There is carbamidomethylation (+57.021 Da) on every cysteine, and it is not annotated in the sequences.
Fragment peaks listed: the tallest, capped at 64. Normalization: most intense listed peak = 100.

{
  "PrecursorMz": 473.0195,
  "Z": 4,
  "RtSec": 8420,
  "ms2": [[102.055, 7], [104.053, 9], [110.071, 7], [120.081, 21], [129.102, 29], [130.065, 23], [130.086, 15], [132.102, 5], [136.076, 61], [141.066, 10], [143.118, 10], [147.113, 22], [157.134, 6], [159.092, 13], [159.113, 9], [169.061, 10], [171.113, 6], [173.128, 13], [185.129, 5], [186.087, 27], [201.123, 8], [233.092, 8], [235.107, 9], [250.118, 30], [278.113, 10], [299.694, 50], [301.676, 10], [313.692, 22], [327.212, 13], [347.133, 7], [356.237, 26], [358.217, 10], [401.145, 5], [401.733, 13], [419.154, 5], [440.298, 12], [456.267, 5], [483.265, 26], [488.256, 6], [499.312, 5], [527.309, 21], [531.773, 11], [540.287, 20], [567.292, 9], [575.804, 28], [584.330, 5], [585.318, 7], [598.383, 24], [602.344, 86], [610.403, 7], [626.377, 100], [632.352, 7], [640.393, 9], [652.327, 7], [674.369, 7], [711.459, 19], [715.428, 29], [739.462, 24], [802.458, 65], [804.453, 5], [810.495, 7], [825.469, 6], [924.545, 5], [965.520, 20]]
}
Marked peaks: 147.113 [y1+ +K], 602.344 [y5+], 301.676 [y5++], 715.428 [y6+ +L], 358.217 [y6++], 802.458 [y7+ +S], 401.733 [y7++], 965.520 [y8+ +Y], 483.265 [y8++], 540.287 [y9++ +N], 575.804 [y10++ +A], 632.352 [y11++ +I], 171.113 [b2+ +VA], 327.212 [b3+ +R], 440.298 [b4+ +L], 626.377 [b5+ +W], 313.692 [b5++], 739.462 [b6+ +I], 810.495 [b7+ +A], 924.545 [b8+ +N], 129.102 [y1-H2O+], 130.086 [y1-NH3+], 585.318 [y5-NH3+], 531.773 [y9-NH3++], 567.292 [y10-NH3++], 143.118 [a2+], 598.383 [a5+], 157.134 [int IA-CO], 173.128 [int SL-CO], 185.129 [int IA], 186.087 [int AN], 201.123 [int SL], 250.118 [int NY-CO], 278.113 [int NY], 527.309 [int ARLW], 104.053 [immonium M], 136.076 [immonium Y], 159.092 [immonium W]
Peptide: VARLWIANYSLPRAMK (confidence 0.99)
Modified residues: none
Theoretical neutral mass: 1888.0505 Da
Mass error: -0.9 ppm
Cleavages seen: 11 of 15
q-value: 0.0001
Protein's organism: Homo sapiens
Neutral mass: 1888.049 Da
Order not fixed by the main ion series: V1-A2, P12-M15

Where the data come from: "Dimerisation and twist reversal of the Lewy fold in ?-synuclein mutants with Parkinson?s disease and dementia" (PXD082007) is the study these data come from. Taxon: Homo sapiens. Sample conditions: material: brain; extract: sarkosyl-insoluble fraction; method: label-free LC-MS/MS, Q Exactive Plus. Proteins were cut into peptides with trypsin. Which fragmentation method? HCD.